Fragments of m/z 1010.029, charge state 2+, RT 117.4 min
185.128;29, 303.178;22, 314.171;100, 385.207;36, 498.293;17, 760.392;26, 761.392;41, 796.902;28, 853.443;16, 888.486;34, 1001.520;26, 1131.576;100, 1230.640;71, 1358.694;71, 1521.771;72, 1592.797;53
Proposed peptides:
1. LAEIAYQVNEKTENIGAR: 0.99
Elemental formula: C87H143N25O30
Bond coverage: 10 of 17
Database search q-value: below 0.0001
Protein's organism: Pseudomonas putida
Order not fixed by the main ion series: L1-A2, N9-E10, T12-I15, G16-R18
Fragment matches: 185.128 is b2 | 303.178 is y3 | 314.171 is b3 | 385.207 is AEIA internal | 498.293 is b5 | 760.392 is y7 | 761.392 is y13²⁺ | 796.902 is y14²⁺ | 853.443 is y15²⁺ | 888.486 is b8 | 1001.520 is precursor-NH3²⁺ | 1131.576 is b10 | 1230.640 is y11 | 1358.694 is y12 | 1521.771 is y13 | 1592.797 is y14

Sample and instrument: Origin (species): Pseudomonas putida KT2440. Sample conditions: strain: PaW85 (KT2440 isogenic); material: whole cells; genotype: truA deletion; medium: M9 glucose + casamino acids; time: mid-log phase. The peptides come from proteins digested with trypsin. Mass spectrometer: LTQ Orbitrap XL.